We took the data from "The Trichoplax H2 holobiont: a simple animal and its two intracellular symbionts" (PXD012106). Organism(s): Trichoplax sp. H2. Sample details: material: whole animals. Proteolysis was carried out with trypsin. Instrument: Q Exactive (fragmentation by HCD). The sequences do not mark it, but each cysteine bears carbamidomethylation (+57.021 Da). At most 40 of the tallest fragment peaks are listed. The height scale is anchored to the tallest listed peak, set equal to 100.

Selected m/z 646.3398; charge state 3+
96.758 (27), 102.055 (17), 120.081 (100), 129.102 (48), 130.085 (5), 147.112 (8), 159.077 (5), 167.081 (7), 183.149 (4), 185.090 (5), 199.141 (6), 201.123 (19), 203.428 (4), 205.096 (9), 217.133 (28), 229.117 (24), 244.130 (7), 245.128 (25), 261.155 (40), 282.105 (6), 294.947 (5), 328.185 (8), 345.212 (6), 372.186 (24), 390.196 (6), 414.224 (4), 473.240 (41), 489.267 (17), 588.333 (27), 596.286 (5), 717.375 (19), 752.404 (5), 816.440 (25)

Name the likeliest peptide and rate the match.
FGFPFLDPSIVEVVENK
Conf.: very strong

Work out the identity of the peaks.
147.112 [y1+] | 261.155 [y2+] | 390.196 [y3+] | 489.267 [y4+] | 588.333 [y5+] | 717.375 [y6+] | 816.440 [y7+] | 205.096 [b2+] | 596.286 [b5+] | 129.102 [y1-H2O+] | 130.085 [y1-NH3+] | 244.130 [y2-NH3+] | 372.186 [y3-H2O+] | 167.081 [internal-PS-H2O] | 185.090 [internal-PS] | 201.123 [internal-SI] | 217.133 [internal-FP-CO] | 229.117 [internal-LD] | 245.128 [internal-FP] | 328.185 [internal-VEV] | 473.240 [internal-PFLD] | 102.055 [imm(E)] | 120.081 [imm(F)]

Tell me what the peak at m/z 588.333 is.
The peak at m/z 588.333 belongs to y5+, i.e. the last 5 residues (VVENK), charge 1+.

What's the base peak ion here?
The peak at m/z 120.081 comes from imm(F), that is, the immonium ion of phenylalanine.

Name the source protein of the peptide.
Flavin-containing monooxygenase (TRIADDRAFT_29160, B3S5B6, Trichoplax adhaerens), residues 327 to 343.